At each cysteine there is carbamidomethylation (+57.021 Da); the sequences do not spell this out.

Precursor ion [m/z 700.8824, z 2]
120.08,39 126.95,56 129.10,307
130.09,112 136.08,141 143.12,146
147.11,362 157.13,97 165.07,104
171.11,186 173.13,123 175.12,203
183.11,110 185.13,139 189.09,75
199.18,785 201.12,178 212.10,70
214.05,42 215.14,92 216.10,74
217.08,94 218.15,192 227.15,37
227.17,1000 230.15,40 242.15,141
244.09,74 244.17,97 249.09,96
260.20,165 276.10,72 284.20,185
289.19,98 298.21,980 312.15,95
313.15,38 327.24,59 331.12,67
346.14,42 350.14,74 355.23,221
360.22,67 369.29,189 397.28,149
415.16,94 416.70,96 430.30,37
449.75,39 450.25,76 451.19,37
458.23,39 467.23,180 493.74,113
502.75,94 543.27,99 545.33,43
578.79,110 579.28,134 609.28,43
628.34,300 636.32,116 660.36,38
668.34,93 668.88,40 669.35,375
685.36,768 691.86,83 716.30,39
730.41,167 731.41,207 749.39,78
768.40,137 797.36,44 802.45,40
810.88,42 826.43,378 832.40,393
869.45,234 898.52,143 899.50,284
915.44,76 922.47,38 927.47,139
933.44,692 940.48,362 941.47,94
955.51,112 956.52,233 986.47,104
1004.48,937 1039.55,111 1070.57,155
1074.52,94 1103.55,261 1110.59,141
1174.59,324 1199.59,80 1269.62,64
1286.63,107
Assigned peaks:
227.17 → b_2
298.21 → b_3
1004.48 → y_11
199.18 → a_2
685.36 → y_8
933.44 → y_10
832.40 → y_9
147.11 → y_1
940.48 → y_11-CH4SO
1174.59 → y_13
129.10 → y_1-H2O
628.34 → y_7
1103.55 → y_12
869.45 → y_10-CH4SO
355.23 → LAVA internal
218.15 → y_2
171.11 → AV internal
284.20 → LAV internal
467.23 → y_10++
201.12 → y_2-NH3
397.28 → b_4
143.12 → AV-CO internal
1110.59 → y_13-CH4SO
242.15 → AVA internal
185.13 → LA internal
768.40 → y_9-CH4SO
579.28 → y_13-NH3++
493.74 → y_11-H2O++
130.09 → y_1-NH3
1039.55 → y_12-CH4SO
578.79 → y_13-H2O++
986.47 → y_11-H2O
543.27 → y_12-H2O++
289.19 → y_3
157.13 → LA-CO internal
249.09 → TM[+15.9949] internal
416.70 → y_9++
502.75 → y_11++
668.34 → y_8-NH3
915.44 → y_10-H2O
212.10 → GPG internal
360.22 → y_4
Best candidate: ILAVATM[+15.9949]GPGNAAAK
Conf.: 99%
Elemental formula: C60H105N17O19S; Theoretical neutral mass: 1399.7493 Da; Error: +0.7 ppm; Explained intensity: 66%; Cleavages seen: 11 of 14; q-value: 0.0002; Source protein: Apoptosis-inducing factor 3 (AIFM3, A0A2B4RKF3); Residues: 556-570; Species: Stylophora pistillata
Further peaks fit a co-eluting peptide: ISENGPAGQDGILK [z=2] - y_2 260.20, y_4 430.30, y_5 545.33, y_7 730.41, y_10 955.51

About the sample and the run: Source species: Stylophora pistillata. Sample conditions: material: whole body tissue; treatment: seawater pCO2 ~940 ppm; time: 62 days; medium: seawater at 28 C; method: Q Exactive HF, label-free. Digest: trypsin. Fragmentation used: HCD.